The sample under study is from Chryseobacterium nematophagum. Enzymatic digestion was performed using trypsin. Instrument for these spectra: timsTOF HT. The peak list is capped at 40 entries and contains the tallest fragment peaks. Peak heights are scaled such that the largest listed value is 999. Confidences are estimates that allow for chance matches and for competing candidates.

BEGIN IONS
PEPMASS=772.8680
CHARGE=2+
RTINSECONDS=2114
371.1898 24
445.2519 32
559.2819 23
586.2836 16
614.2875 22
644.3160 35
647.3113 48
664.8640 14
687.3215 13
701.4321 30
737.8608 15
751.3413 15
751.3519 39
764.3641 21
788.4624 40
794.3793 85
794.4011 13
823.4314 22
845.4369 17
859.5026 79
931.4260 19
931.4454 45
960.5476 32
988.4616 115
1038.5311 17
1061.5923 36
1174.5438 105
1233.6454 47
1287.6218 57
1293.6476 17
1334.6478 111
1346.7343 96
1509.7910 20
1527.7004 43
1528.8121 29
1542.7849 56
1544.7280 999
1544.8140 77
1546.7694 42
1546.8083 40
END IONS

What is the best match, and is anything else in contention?
AGELWGHFSDAAQR, probability 99%

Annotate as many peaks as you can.
371.19 b4+; 445.25 y4+; 614.29 b6+; 644.32 y11++; 647.31 y6+; 751.35 b7+; 794.38 y7+; 931.45 y8+; 988.46 y9+; 1174.54 y10+; 1287.62 y11+; 1544.73 prec+
Another precursor seems to contribute: AQLGDTTASTQLALR (2+), giving 586.28 b6+; 701.43 y6+; 788.46 y7+; 859.50 y8+; 960.55 y9+; 1061.59 y10+; 1233.65 y12+; 1346.73 y13+